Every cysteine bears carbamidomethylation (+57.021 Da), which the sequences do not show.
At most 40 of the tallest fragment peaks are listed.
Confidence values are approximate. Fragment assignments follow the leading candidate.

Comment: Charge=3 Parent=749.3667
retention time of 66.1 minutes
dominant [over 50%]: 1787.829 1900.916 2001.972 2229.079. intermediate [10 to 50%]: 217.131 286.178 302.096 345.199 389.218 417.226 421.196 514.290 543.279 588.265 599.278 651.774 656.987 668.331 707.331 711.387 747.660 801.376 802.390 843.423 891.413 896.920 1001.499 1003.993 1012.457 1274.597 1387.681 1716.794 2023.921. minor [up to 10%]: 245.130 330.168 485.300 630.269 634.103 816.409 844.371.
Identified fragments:
- 844.371: y9
- 1012.457: y11
- 588.265: y12^2
- 1274.597: y13
- 1387.681: y14
- 801.376: y16^2
- 1716.794: y17
- 1787.829: y18
- 1900.916: y19
- 2001.972: y20
- 1001.499: y20^2
- 245.130: b2
- 286.178: internal-TLA
- 302.096: internal-ADD
Likeliest peptide: IMTLADDVIVYPAHGAGSACGK
Probability: 90%
Close rivals: none
Theoretical neutral mass: 2245.0871 Da | Mass error: -3.9 ppm | Intensity explained: 55% | Observed mass: 2245.078 Da | Stretches of unproven order: I1-M2, D7-V8, P12-A13, H14-K22

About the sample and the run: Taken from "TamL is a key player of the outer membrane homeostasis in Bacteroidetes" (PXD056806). The material is from Flavobacterium johnsoniae. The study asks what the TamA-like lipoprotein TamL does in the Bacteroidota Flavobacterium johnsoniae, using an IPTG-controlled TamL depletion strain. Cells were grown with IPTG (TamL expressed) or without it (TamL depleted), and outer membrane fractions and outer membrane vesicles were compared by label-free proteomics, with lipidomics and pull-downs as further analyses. Recorded for this sample: medium: CYE medium. Proteins were subjected to digestion with trypsin. Data were collected on timsTOF Pro.